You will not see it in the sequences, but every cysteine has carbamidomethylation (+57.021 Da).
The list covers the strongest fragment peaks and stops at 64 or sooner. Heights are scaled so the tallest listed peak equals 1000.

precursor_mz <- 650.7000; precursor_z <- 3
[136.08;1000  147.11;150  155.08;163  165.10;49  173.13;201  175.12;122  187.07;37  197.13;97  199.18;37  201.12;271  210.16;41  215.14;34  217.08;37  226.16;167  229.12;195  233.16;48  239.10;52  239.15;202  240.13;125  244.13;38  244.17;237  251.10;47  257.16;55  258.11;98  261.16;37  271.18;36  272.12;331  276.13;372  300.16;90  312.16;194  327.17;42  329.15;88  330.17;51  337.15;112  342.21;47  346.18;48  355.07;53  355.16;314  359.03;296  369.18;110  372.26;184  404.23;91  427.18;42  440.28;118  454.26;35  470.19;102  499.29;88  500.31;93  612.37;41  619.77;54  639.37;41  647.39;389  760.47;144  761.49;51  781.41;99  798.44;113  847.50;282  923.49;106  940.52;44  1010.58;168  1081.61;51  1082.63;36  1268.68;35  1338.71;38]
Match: (carb)-KVDIIADAAYSIFQKPK
Probability correct: 0.90
Modifications: carbamylation on the N-terminus
Formula: C90H144N22O26
Calculated monoisotopic mass: 1949.0622 Da
Mass error: +8.2 ppm
Explained intensity: 64%
Species: Homo sapiens
Precursor neutral mass: 1949.078 Da
Marked peaks:
Y immonium: 136.08
y1: 147.11
SI-CO internal: 173.13
AD internal: 187.07
SI internal: 201.12
y2-H2O: 226.16
DI internal: 229.12
IF-CO internal: 233.16
y2: 244.17
YS internal: 251.10
QK internal: 257.16
ADA internal: 258.11
IF internal: 261.16
b2: 271.18
FQ internal: 276.13
IAD internal: 300.16
ADAA internal: 329.15
b6^2: 342.21
b3-NH3: 369.18
y3: 372.26
FQK internal: 404.23
b4: 499.29
y4: 500.31
b5: 612.37
y5: 647.39
y6: 760.47
b7-NH3: 781.41
b7: 798.44
y7: 847.50
b9-NH3: 923.49
b9: 940.52
y8: 1010.58
y9: 1081.61
y12: 1338.71

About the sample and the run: Source organism: Homo sapiens. Conditions of this sample: material: lung tissue; clinical group: lung squamous cell carcinoma tumor; method: label-free LC-MS/MS, Q Exactive, basic reversed-phase fractionation; fraction: bRPLC fraction 06. Enzyme: trypsin. For these spectra the fragmentation method was HCD.